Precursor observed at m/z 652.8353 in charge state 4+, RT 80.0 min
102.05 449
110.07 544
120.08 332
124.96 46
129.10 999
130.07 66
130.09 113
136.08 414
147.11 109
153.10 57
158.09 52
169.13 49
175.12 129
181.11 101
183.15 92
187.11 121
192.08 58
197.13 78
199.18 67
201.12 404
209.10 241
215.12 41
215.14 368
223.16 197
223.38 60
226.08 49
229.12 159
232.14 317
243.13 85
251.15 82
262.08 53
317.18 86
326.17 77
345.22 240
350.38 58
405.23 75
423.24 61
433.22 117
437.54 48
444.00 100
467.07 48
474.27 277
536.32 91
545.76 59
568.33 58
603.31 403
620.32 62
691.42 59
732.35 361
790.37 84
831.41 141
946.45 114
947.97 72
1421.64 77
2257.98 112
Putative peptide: ELAHIDEENEKLIKDVEEEIGR (90%)
Modifications: none
Mass error: +3.6 ppm
Bonds covered: 8 of 21
From protein: Glutaconyl-CoA decarboxylase subunit alpha (HMPREF9195_01433, A0AA87TER5)
Protein positions: 19-40
Observed mass: 2607.312 Da
Order taken from the database: E1-L2, A3-K14, D15-V16
Explained peaks: y1+ (175.12), y2+ (232.14), y3+ (345.22), y4+ (474.27), y5+ (603.31), y6+ (732.35), y8+ (946.45), b2+ (243.13), y1-NH3+ (158.09), b4-H2O+ (433.22), b7-H2O+ (790.37), a1+ (102.05), a2+ (215.14), int. AH-CO (181.11), int. ID-CO (201.12), int. AH (209.10), int. HI-CO (223.16), int. ID (229.12), int. HI (251.15), imm. H (110.07)

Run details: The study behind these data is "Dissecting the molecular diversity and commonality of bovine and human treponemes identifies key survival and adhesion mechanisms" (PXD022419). Sample details: material: cell pellet. The enzyme used for digestion was trypsin. Instrument = Q Exactive.